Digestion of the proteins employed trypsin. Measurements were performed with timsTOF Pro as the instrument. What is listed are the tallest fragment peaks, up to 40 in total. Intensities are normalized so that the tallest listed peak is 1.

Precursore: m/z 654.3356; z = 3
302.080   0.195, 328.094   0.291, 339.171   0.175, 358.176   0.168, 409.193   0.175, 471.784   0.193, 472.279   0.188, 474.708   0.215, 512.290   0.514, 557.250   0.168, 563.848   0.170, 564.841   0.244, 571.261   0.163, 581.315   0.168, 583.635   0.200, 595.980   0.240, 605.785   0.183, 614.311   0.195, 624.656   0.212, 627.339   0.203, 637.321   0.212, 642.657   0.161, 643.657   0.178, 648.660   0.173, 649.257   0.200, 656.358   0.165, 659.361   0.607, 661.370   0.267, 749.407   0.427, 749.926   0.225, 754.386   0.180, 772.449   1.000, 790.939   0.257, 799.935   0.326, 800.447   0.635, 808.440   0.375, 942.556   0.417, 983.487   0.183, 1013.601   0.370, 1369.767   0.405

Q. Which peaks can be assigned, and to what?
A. {"y6": 772.449, "y5": 659.361, "y4": 512.290, "y13^2": 749.407, "y8": 942.556, "y12": 1369.767, "y9": 1013.601, "y14^2": 799.935, "y14-H2O^2": 790.939, "y8^2": 471.784, "precursor-NH3^3": 648.660, "y10^2": 563.848}

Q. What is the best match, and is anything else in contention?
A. ASGM[Oxidation]TQDQLAGILFHSLR
Confidence: confident, 99%